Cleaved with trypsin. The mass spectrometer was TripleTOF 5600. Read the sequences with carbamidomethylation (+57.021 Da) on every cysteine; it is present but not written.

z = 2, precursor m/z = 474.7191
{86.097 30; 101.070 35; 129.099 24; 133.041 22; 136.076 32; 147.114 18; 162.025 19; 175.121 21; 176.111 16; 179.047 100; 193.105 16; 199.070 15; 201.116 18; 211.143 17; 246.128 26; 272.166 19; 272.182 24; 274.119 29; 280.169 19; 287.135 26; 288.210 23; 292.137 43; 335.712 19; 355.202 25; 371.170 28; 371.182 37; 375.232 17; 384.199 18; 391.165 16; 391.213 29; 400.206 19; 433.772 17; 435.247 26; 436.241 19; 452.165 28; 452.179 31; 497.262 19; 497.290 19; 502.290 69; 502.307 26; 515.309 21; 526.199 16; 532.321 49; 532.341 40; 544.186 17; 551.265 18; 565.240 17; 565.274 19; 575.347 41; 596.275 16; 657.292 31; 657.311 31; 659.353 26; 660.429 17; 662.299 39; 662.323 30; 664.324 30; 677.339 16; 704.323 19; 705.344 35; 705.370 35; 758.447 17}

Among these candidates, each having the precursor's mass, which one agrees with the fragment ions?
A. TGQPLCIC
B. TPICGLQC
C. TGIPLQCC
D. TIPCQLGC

Selected: A, TGQPLCIC. The counts of b and y ions that match are 8 for A, 1 for B, 1 for C and 1 for D.

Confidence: 0.99
Peak identities: L/I immonium 86.097, Q immonium 101.070, y1 179.047, b3 287.135, y2 292.137, y3 452.165, b5 497.262, y4 565.240, b6 657.311, y5 662.299